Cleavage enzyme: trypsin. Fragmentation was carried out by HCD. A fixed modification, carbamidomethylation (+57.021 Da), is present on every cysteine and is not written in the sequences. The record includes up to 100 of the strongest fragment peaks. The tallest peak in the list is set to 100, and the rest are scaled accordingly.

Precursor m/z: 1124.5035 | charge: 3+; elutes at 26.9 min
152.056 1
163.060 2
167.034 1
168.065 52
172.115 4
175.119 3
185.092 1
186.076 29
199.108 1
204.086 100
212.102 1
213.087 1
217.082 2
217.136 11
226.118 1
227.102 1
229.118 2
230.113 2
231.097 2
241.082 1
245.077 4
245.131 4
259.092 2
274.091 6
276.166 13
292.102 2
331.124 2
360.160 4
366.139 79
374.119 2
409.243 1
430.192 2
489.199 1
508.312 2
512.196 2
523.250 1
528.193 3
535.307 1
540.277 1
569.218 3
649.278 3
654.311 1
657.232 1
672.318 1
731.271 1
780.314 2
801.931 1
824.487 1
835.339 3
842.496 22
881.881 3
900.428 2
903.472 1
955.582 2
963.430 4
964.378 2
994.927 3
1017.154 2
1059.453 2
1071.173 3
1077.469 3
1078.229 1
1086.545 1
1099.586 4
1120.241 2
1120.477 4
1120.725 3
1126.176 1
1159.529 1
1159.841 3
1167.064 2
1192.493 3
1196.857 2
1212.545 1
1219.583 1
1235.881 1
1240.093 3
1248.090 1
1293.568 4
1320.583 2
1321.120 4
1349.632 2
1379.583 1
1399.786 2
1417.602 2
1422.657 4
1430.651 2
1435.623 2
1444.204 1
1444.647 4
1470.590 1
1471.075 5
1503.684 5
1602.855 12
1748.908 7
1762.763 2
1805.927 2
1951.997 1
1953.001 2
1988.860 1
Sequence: ASNATLPPITVTSK carrying about 1972 Da of N-glycan of unsettled composition
Probability correct: 0.90
Measured neutral mass: 3370.489 Da
Peak annotations: 168.065 (HexNAc-2H2O) | 186.076 (HexNAc-H2O) | 204.086 (HexNAc) | 366.139 (HexHexNAc) | 409.243 (internal TLPP) | 508.312 (internal PPITV) | 512.196 (HexHexNAcFuc) | 528.193 (Hex2HexNAc) | 535.307 (y5) | 540.277 (b6-H2O) | 801.931 (Y1 2+) | 824.487 (y8-H2O) | 842.496 (y8) | 903.472 (Y2 2+) | 955.582 (y9) | 1399.786 (Y0) | 1602.855 (Y1) | 1748.908 (Y1+Fuc) | 1805.927 (Y2) | 1951.997 (Y2+Fuc) | 1953.001 (Y2+Fuc 13C)